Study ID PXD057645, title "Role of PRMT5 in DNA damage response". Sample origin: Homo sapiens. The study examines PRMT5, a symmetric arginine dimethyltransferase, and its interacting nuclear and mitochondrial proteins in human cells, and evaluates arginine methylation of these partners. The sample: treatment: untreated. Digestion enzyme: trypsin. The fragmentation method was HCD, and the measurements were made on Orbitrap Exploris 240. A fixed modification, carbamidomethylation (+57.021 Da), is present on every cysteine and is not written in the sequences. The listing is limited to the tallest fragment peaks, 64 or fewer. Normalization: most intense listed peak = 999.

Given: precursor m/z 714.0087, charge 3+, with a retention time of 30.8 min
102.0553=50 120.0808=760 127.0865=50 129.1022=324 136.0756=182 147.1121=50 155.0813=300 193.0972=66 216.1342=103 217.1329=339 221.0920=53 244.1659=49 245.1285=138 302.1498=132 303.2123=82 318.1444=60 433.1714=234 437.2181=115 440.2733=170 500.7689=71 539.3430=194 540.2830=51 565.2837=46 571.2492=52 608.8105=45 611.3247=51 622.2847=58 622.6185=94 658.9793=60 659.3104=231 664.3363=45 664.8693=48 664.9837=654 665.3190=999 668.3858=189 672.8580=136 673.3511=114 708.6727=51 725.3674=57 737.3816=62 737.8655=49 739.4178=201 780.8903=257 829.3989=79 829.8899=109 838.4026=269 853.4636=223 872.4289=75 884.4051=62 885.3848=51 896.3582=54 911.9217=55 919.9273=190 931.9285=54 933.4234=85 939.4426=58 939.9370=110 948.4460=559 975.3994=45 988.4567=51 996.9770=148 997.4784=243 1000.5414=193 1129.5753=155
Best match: FPGYDSESKEFNAEVHRK (almost certain)
Formula: C95H138N26O31 | Monoisotopic mass: 2139.0021 Da | Error: +1.0 ppm | Intensity explained: 84% | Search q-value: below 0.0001 | From protein: Large ribosomal subunit protein uL18 (RPL5, P46777) | Residues: 180-197 | Protein's organism: Homo sapiens | Order not shown by the fragments: S8-K9
Fragment annotation:
mz,ion
665.3190,y17^3+ 13C
120.0808,imm(F)
664.9837,y17^3+
948.4460,y16^2+
217.1329,a2
129.1022,y1-18
155.0813,int(PG)
838.4026,y14^2+
780.8903,y13^2+
997.4784,y17^2+ 13C
433.1714,int(PGYD)
853.4636,y7
739.4178,y6
539.3430,y4
1000.5414,y8
919.9273,y15^2+
668.3858,y5
136.0756,imm(Y)
440.2733,y3
1129.5753,y9
996.9770,y17^2+
245.1285,b2
672.8580,y11^2+
302.1498,b3
939.9370,y16-17^2+
829.8899,y14-17^2+
216.1342,int(SK)
303.2123,y2
829.3989,y14-18^2+
500.7689,y8^2+
193.0972,int(GY-28)
737.3816,y12^2+
318.1444,int(PGY)
939.4426,y16-18^2+
221.0920,int(GY)
988.4567,b17-18^2+
147.1121,y1
102.0553,imm(E)
127.0865,int(PG-28)
565.2837,y9^2+
664.3363,y11-17^2+